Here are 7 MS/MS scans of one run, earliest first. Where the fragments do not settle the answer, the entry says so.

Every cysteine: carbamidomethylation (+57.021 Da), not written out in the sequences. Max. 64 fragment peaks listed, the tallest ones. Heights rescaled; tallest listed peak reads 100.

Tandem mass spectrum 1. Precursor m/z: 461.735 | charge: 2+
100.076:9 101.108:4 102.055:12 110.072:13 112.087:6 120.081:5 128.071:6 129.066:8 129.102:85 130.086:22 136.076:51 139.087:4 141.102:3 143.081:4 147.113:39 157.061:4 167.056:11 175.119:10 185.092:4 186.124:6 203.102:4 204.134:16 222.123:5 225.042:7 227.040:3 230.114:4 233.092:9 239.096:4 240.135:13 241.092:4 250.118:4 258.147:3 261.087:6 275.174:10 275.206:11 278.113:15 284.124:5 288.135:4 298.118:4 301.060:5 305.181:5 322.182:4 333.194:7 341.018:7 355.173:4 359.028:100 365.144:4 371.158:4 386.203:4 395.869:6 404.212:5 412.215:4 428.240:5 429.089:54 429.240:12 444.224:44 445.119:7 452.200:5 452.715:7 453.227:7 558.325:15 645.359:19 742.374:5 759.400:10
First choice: YNSPADKK
Probability correct: 80%
Ion assignments:
  129.10 y1-H2O
  136.08 imm(Y)
  147.11 y1
  130.09 y1-NH3
  645.36 y6
  278.11 b2
  558.33 y5
  275.21 y2
  759.40 y7
  453.23 p-NH3^2
  261.09 b2-NH3
  742.37 y7-NH3
  284.12 internal PAD
  365.14 b3
  101.11 imm(K)
  371.16 internal SPAD
  250.12 a2

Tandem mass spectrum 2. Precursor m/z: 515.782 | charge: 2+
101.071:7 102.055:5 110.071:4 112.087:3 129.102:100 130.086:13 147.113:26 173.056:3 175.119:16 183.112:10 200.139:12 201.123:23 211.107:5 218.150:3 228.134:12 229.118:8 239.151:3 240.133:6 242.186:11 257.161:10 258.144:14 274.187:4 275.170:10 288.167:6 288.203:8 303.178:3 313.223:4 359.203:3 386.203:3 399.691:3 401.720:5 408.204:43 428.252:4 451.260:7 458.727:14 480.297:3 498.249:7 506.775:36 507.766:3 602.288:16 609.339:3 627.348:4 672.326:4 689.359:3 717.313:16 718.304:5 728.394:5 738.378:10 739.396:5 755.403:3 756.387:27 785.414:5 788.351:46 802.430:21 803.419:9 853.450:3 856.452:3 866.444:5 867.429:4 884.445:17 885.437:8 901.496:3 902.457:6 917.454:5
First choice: EVLREEQK
Probability correct: 95%
Explained intensity: 56%
Bonds covered: 6 of 7
Ion assignments:
  129.10 y1-H2O
  506.78 p-H2O^2
  756.39 b6
  147.11 y1
  201.12 a2
  802.43 y6
  884.45 b7
  258.14 y2-NH3
  130.09 y1-NH3
  257.16 y2-H2O
  738.38 b6-H2O
  275.17 y2
  229.12 b2
  451.26 y7^2
  101.07 imm(Q)
  785.41 y6-NH3
  211.11 b2-H2O
  102.06 a1
  866.44 b7-H2O
  401.72 y6^2
  728.39 a6
  867.43 b7-NH3
  627.35 b5
  672.33 y5-NH3
  609.34 b5-H2O
  112.09 imm(R-NH3)
  689.36 y5
  856.45 a7
  480.30 b4-H2O
  386.20 y3-H2O
  901.50 y7

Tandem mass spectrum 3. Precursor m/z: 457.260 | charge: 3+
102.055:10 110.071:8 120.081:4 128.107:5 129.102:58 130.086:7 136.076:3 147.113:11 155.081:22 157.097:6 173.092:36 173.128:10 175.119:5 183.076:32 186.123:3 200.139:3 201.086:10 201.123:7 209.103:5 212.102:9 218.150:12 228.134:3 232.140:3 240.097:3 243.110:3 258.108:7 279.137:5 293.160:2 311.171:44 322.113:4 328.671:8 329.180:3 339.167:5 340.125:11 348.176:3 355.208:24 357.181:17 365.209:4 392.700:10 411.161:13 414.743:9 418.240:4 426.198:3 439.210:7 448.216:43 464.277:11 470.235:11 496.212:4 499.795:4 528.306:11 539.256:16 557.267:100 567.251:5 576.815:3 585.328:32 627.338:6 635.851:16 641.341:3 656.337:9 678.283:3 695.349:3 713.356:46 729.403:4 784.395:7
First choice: unassigned

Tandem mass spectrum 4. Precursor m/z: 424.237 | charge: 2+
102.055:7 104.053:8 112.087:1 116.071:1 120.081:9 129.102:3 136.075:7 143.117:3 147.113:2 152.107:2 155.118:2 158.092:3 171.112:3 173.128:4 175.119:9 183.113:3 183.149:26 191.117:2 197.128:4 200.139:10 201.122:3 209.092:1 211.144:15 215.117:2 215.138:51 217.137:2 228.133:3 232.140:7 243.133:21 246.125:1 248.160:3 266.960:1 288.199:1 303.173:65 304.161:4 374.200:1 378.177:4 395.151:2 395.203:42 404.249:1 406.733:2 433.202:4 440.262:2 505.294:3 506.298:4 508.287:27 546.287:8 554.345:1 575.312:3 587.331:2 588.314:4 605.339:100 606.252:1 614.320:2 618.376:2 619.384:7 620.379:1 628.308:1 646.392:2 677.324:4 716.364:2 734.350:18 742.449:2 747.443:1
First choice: LEPLYGR
Probability correct: 95%
Explained intensity: 72%
Bonds covered: 5 of 6
Ion assignments:
  605.34 y5
  303.17 y5^2
  215.14 a2
  395.20 y3
  508.29 y4
  183.15 internal PL-CO
  243.13 b2
  211.14 internal PL
  175.12 y1
  136.08 imm(Y)
  102.06 imm(E)
  232.14 y2
  588.31 y5-NH3
  378.18 y3-NH3
  158.09 y1-NH3
  716.36 y6-H2O
  112.09 imm(R-NH3)
Likely also present: LGMLEER (2+), giving b2 171.11, y2 304.16, y3 433.20, y4 546.29, y5 677.32, y6 734.35

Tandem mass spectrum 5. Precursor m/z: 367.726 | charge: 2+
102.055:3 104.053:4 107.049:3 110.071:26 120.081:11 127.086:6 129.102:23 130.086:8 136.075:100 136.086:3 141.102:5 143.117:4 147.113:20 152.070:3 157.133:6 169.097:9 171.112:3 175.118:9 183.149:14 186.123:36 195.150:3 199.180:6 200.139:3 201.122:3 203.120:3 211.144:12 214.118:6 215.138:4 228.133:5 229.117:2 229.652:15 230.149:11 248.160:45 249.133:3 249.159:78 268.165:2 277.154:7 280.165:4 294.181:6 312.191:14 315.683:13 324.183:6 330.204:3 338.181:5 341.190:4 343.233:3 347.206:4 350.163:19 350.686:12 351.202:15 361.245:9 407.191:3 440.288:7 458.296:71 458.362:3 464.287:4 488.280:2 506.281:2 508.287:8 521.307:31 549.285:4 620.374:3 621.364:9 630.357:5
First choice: not identified

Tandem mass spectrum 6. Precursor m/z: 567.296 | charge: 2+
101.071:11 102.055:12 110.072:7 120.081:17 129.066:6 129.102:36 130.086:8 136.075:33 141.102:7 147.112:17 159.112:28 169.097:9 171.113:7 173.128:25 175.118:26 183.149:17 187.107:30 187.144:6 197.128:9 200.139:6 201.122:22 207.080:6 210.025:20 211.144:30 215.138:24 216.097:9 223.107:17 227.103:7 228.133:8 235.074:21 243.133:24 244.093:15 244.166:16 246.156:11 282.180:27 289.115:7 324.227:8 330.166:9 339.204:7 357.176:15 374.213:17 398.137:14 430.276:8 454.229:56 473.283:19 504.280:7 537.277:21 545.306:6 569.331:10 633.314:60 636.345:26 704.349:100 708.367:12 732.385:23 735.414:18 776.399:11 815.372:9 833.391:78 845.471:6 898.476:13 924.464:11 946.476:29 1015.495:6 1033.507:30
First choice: VSLEACVQAR picked at isotope +1
Probability correct: 90%
Explained intensity: 42%
Bonds covered: 9 of 9
Ion assignments:
  704.35 y6
  833.39 y7
  633.31 y5
  1033.51 y9
  187.11 b2
  946.48 y8
  159.11 a2
  282.18 b3-H2O
  175.12 y1
  473.28 y4
  374.21 y3
  102.06 imm(E)
  246.16 y2
  101.07 imm(Q)
  169.10 b2-H2O
  330.17 internal SLE
  1015.50 y9-H2O

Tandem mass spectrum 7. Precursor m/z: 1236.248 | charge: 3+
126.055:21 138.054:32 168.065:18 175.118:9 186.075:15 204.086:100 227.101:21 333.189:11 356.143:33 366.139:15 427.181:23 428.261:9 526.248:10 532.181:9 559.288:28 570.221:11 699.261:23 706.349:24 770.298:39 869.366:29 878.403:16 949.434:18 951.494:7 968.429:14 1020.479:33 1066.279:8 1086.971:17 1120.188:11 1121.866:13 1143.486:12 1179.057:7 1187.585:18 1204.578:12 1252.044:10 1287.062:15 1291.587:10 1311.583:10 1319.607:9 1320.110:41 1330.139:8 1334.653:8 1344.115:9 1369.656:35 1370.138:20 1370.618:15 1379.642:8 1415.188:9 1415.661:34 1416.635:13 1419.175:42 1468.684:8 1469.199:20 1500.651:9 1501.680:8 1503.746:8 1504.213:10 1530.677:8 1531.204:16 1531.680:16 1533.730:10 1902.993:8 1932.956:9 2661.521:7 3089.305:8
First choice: no confident match

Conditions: The sample comes from Marchantia polymorpha. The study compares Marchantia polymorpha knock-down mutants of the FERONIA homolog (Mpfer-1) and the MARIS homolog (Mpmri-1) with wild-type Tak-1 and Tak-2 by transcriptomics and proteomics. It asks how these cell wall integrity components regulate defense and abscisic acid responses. The sample: run type: fraction series; material: thallus with rhizoids; pooled conditions: Tak-1, Tak-2, Mpfer-1, Mpmri-1; extract: strong cation exchange fractionation; fraction: SCX fraction 7. Peptides were produced with trypsin as the protease. Instrument and fragmentation method: Q Exactive Plus, HCD.